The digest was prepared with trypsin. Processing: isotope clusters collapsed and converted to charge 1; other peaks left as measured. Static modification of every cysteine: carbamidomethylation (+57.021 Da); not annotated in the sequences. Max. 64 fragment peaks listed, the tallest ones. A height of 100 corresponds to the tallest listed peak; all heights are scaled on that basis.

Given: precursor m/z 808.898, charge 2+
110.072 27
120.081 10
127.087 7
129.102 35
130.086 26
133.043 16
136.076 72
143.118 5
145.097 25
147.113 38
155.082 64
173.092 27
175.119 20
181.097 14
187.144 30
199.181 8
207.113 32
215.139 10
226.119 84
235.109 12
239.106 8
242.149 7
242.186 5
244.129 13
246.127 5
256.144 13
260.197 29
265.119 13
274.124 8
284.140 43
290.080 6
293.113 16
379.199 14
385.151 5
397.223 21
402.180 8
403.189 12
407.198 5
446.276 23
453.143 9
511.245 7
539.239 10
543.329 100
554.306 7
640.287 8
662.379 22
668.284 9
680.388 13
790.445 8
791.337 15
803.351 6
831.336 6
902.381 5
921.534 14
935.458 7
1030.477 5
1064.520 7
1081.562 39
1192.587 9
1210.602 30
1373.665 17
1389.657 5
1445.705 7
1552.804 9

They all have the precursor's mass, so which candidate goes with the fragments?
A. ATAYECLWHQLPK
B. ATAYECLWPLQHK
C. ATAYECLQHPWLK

Best fit: C

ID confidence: 99%
Peak annotations:
543.33  y4
226.12  b3-H2O
136.08  Imm-Y
155.08  b2-H2O
284.14  int PW
1081.56  y8
147.11  y1
129.10  y1-H2O
207.11  int AY-CO
1210.60  y9
260.20  y2
173.09  b2
110.07  Imm-H
130.09  y1-NH3
145.10  a2
446.28  y3
397.22  int PWL
1373.67  y10
133.04  Imm-C(cam)
293.11  int YE
791.34  b7-H2O
921.53  y7
265.12  int YE-CO
680.39  y5
244.13  b3
256.14  int PW-CO
235.11  int AY
539.24  int CLQH
453.14  int YEC
1192.59  y9-H2O
274.12  int CL
402.18  int CLQ
242.15  int LQ
290.08  int EC
246.13  int CL-CO
242.19  y2-H2O